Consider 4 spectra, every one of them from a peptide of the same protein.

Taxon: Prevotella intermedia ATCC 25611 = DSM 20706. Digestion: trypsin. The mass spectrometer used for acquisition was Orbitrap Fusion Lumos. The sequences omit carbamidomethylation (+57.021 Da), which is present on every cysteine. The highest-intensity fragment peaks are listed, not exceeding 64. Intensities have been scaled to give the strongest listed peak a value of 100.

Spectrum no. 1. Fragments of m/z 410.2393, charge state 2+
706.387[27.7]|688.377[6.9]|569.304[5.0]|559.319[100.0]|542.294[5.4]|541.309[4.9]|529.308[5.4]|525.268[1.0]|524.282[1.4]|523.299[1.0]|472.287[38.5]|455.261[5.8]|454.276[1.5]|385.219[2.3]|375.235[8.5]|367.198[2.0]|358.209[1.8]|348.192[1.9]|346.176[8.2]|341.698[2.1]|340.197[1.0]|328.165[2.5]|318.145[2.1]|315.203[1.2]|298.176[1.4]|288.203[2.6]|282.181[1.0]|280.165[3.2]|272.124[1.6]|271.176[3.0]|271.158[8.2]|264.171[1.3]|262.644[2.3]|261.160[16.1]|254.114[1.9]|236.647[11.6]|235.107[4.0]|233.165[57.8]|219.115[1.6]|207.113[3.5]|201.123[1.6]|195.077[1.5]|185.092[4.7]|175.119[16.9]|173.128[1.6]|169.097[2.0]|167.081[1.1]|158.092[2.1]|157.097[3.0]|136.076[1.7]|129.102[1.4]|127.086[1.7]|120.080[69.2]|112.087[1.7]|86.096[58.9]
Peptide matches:
#1 LFSPSLR 0.99
Peak annotations: 86.096: Imm-L/I | 112.087: Imm-R-NH3 | 120.080: Imm-F | 157.097: internal SP-CO | 158.092: y1-NH3 | 167.081: internal SP-H2O | 173.128: internal SL-CO | 175.119: y1 | 185.092: internal SP | 201.123: internal SL | 207.113: internal FS-CO | 233.165: a2 | 235.107: internal FS | 236.647: y4(2+) | 254.114: internal SPS-H2O | 261.160: b2 | 271.158: y5-H2O(2+) | 271.176: y2-NH3 | 272.124: internal SPS | 280.165: y5(2+) | 288.203: y2 | 298.176: internal PSL | 348.192: b3 | 358.209: y3-NH3 | 375.235: y3 | 454.276: y4-H2O | 455.261: y4-NH3 | 472.287: y4 | 541.309: y5-H2O | 542.294: y5-NH3 | 559.319: y5 | 688.377: y6-H2O | 706.387: y6

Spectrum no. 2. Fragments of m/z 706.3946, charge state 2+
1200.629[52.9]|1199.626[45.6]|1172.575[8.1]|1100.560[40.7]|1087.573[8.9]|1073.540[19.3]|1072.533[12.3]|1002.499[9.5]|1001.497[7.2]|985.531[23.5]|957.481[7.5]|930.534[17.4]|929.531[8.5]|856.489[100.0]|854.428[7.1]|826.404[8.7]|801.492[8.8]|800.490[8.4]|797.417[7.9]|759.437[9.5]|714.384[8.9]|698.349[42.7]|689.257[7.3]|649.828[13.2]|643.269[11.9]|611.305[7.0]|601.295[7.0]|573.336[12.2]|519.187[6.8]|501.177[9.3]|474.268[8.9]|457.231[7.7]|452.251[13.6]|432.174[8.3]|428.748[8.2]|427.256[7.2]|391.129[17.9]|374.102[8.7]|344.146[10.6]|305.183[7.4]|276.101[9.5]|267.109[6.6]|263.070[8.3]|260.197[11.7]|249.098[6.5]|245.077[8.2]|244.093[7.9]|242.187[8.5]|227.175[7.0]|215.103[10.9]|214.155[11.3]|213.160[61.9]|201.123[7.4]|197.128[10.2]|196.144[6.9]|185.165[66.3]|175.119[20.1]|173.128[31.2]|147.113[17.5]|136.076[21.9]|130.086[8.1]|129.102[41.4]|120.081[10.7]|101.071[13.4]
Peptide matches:
#1 IVVDEPSVVALDR 0.99
Peak annotations: 175.119: y1 | 185.165: a2 | 213.160: b2 | 344.146: internal VDE | 427.256: b4 | 428.748: y8(2+) | 474.268: y4 | 573.336: y5 | 759.437: y7 | 856.489: y8 | 985.531: y9 | 1100.560: y10 | 1199.626: y11 | 1200.629: y11 isotope

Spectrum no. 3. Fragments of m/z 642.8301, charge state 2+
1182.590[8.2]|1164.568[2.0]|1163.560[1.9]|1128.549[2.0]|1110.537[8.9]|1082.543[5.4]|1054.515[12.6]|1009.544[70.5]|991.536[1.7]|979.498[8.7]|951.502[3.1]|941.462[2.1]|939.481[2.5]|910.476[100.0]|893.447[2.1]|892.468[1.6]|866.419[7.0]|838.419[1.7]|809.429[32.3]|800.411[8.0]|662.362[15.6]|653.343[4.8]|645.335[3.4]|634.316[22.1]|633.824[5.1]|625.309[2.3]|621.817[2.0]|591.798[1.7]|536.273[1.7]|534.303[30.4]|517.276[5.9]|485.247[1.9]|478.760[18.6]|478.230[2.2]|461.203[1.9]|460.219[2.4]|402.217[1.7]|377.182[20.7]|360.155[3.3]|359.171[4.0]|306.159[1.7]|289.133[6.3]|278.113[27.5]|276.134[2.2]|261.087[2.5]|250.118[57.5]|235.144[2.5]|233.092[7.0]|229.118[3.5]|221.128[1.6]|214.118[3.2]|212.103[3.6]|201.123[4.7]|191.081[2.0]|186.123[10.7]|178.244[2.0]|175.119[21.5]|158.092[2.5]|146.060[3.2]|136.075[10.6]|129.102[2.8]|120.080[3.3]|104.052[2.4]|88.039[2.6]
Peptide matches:
#1 NVDRFSFLMR 0.99
Peak annotations: 88.039: Imm-D | 104.052: Imm-M | 120.080: Imm-F | 158.092: y1-NH3 | 175.119: y1 | 186.123: a2 | 214.118: b2 | 289.133: y2-NH3 | 306.159: y2 | 402.217: y3-NH3 | 478.760: y7(2+) | 485.247: b4 | 536.273: y8(2+) | 633.824: precursor-H2O(2+) | 634.316: precursor-NH3(2+) | 653.343: y5 | 800.411: y6 | 838.419: a7 | 866.419: b7 | 939.481: y7-NH3 | 951.502: a8 | 979.498: b8 | 1054.515: y8-NH3 | 1082.543: a9 | 1110.537: b9

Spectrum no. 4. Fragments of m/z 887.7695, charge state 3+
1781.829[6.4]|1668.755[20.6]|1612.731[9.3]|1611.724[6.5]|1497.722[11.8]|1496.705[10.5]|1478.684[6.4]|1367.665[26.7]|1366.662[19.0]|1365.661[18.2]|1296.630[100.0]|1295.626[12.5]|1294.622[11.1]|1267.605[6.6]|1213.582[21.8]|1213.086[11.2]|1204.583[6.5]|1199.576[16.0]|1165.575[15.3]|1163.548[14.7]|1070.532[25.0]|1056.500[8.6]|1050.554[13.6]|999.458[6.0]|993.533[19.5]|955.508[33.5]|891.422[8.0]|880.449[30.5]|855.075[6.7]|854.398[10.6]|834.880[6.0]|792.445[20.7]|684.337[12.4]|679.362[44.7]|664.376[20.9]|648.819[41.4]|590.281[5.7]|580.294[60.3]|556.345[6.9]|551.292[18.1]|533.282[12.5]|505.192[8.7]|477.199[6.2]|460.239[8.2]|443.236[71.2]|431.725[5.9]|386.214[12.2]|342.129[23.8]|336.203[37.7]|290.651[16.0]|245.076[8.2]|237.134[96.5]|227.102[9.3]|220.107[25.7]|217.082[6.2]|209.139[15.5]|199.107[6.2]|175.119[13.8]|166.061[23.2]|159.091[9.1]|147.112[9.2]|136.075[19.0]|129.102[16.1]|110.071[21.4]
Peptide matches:
#1 VHVGSALTDLGDEAPEDYIVHGPNR 0.99
Peak annotations: 110.071: Imm-H | 136.075: Imm-Y | 175.119: y1 | 199.107: internal PE-CO | 209.139: a2 | 217.082: internal TD | 227.102: internal PE | 237.134: b2 | 245.076: internal DE | 290.651: y5(2+) | 336.203: b3 | 342.129: internal PED | 386.214: y3 | 431.725: b9-H2O(2+) | 443.236: y4 | 505.192: internal PEDY | 533.282: b6-H2O | 551.292: b6 | 580.294: y5 | 648.819: y11(2+) | 664.376: b7 | 679.362: y6 | 684.337: y12(2+) | 792.445: y7 | 834.880: y15(2+) | 880.449: b9 | 891.422: y16(2+) | 955.508: y8 | 993.533: b10 | 999.458: y18(2+) | 1050.554: b11 | 1070.532: y9 | 1163.548: y22(2+) | 1165.575: b12 | 1199.576: y10 | 1213.086: y23(2+) | 1213.582: y23(2+) isotope | 1294.622: b13 | 1295.626: b13 isotope | 1296.630: y11 | 1365.661: b14 | 1366.662: b14 isotope | 1367.665: y12 | 1496.705: y13 | 1611.724: y14 | 1612.731: y14 isotope | 1668.755: y15 | 1781.829: y16

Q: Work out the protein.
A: Cell shape-determining protein MreB (mreB, A0A0S3ULS5).

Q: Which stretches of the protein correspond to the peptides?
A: IVVDEPSVVALDR (39-51), LFSPSLR (108-114), VHVGSALTDLGDEAPEDYIVHGPNR (225-249), NVDRFSFLMR (343-352).

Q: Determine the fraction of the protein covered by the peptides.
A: Of 352 residues, they cover 55 (16%).